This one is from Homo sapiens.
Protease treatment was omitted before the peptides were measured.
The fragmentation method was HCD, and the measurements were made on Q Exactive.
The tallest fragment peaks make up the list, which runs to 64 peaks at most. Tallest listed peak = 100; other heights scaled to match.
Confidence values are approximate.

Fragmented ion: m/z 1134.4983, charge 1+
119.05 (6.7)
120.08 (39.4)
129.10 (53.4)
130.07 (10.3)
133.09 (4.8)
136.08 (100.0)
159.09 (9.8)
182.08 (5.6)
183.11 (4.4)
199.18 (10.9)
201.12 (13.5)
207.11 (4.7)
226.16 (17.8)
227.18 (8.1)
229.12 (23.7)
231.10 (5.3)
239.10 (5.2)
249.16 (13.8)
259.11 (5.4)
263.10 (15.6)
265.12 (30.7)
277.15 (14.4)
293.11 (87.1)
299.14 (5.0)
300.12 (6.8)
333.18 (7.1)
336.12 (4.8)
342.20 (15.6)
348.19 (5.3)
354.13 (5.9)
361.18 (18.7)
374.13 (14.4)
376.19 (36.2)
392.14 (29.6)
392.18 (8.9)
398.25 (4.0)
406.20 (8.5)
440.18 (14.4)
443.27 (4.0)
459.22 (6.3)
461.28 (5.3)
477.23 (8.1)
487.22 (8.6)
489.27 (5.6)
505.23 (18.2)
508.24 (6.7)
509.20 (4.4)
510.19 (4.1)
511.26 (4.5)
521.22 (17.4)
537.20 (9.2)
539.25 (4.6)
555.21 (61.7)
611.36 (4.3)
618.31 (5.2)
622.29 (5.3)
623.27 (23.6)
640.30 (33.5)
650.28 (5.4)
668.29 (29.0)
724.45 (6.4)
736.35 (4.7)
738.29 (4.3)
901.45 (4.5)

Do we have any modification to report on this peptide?
No, none.

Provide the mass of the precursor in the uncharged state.
Computed: 1133.491 Da. Method: (m/z − 1.00728) × 1.

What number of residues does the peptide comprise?
Residue count: 9.

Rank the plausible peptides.
1) YEFDLIDGY	very strong

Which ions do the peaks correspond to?
120.08: Imm-F; 136.08: Imm-Y; 182.08: y1; 199.18: int(LI-CO); 201.12: int(DL-CO); 227.18: int(LI); 229.12: int(DL); 239.10: y2; 263.10: int(FD); 265.12: a2; 293.11: b2; 336.12: y3-H2O; 342.20: int(DLI); 354.13: y3; 374.13: int(EFD-H2O); 376.19: int(FDL); 392.14: int(EFD); 440.18: b3; 489.27: int(FDLI); 505.23: int(EFDL); 537.20: b4-H2O; 555.21: b4; 640.30: a5; 650.28: b5-H2O; 668.29: b5

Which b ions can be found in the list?
b2, b3, b4 and b5.

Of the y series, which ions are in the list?
y1, y2 and y3.